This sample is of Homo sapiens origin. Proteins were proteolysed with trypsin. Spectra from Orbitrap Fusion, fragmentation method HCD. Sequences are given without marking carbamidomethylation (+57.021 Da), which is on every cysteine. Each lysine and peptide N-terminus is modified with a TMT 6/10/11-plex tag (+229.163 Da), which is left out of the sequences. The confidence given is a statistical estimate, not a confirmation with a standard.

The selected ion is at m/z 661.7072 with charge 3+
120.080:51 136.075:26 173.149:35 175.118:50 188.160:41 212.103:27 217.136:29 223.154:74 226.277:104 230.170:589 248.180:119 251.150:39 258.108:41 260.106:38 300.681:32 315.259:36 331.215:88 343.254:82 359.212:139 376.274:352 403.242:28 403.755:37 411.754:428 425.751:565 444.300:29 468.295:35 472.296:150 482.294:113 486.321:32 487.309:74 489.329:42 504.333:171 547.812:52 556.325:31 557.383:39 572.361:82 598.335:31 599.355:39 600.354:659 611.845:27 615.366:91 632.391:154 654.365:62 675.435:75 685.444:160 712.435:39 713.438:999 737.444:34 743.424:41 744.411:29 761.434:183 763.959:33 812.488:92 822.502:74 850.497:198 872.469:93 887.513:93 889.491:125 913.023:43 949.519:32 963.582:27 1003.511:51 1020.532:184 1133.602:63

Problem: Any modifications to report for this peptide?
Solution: No.

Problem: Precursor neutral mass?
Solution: It is 1982.100 Da, since (m/z − 1.00728) × 3 gives that value.

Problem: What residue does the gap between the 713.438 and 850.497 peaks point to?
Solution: The difference is 137.059, which corresponds to histidine (H), residue mass 137.059.

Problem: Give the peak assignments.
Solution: 376.274 y1 +K, 504.333 y2 +Q, 632.391 y3 +Q, 761.434 y4 +E, 889.491 y5 +Q, 1020.532 y6 +M, 343.254 b1 +L, 472.296 b2 +E, 600.354 b3 +Q, 713.438 b4 +L, 850.497 b5 +H, 425.751 b5++, 963.582 b6 +I, 482.294 b6++, 547.812 b7++ +M, 611.845 b8++ +Q, 486.321 y2-H2O, 487.309 y2-NH3, 615.366 y3-NH3, 743.424 y4-H2O, 744.411 y4-NH3, 872.469 y5-NH3, 1003.511 y6-NH3, 315.259 a1, 444.300 a2, 572.361 a3, 685.444 a4, 822.502 a5, 223.154 internal-LH-CO, 251.150 internal-LH, 258.108 internal-EQ, 260.106 internal-MQ, 230.170 whole tag

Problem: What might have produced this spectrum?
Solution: LEQLHIMQEQQK - very strong, 99%

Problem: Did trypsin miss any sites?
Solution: There are none.